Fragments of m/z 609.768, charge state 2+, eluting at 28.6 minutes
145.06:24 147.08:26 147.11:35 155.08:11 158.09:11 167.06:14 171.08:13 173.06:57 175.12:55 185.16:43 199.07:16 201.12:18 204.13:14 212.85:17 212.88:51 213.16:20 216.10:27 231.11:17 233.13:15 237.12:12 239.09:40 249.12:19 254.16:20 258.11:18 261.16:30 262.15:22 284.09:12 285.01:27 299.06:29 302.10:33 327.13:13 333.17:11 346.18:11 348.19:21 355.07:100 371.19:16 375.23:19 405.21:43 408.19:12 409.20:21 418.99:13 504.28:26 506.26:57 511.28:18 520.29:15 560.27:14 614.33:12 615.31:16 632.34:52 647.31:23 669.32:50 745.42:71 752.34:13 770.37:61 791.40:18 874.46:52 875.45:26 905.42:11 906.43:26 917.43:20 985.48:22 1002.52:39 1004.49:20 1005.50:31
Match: GDEFTYTGSGGK [high, 99%]
Elemental formula: C52H75N13O21
Calculated mass: 1217.5200 Da
Intensity explained: 27%
Cleavages seen: 10 of 11
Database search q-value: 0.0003
Precursor neutral mass: 1217.521 Da
Order not shown by the fragments: G1-D2
Peak assignments:
145.06 24 a2
147.08 26 ?
147.11 35 y1
155.08 11 ?
158.09 11 ?
167.06 14 ?
171.08 13 ?
173.06 57 b2
175.12 55 ?
185.16 43 ?
199.07 16 ?
201.12 18 ?
204.13 14 y2
212.85 17 ?
212.88 51 ?
213.16 20 ?
216.10 27 ?
231.11 17 ?
233.13 15 ?
237.12 12 ?
239.09 40 ?
249.12 19 ?
254.16 20 ?
258.11 18 ?
261.16 30 y3
262.15 22 ?
284.09 12 b3-18
285.01 27 ?
299.06 29 ?
302.10 33 b3
327.13 13 ?
333.17 11 ?
346.18 11 ?
348.19 21 y4
355.07 100 ?
371.19 16 ?
375.23 19 ?
405.21 43 y5
408.19 12 ?
409.20 21 ?
418.99 13 ?
504.28 26 ?
506.26 57 y6
511.28 18 ?
520.29 15 ?
560.27 14 ?
614.33 12 ?
615.31 16 ?
632.34 52 ?
647.31 23 ?
669.32 50 y7
745.42 71 ?
752.34 13 ?
770.37 61 y8
791.40 18 ?
874.46 52 ?
875.45 26 ?
905.42 11 ?
906.43 26 ?
917.43 20 y9
985.48 22 ?
1002.52 39 ?
1004.49 20 ?
1005.50 31 ?

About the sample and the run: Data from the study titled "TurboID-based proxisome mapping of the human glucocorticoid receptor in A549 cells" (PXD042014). Sample: Homo sapiens. For digestion, trypsin was used. Mass spectrometer Q Exactive HF, fragmentation HCD.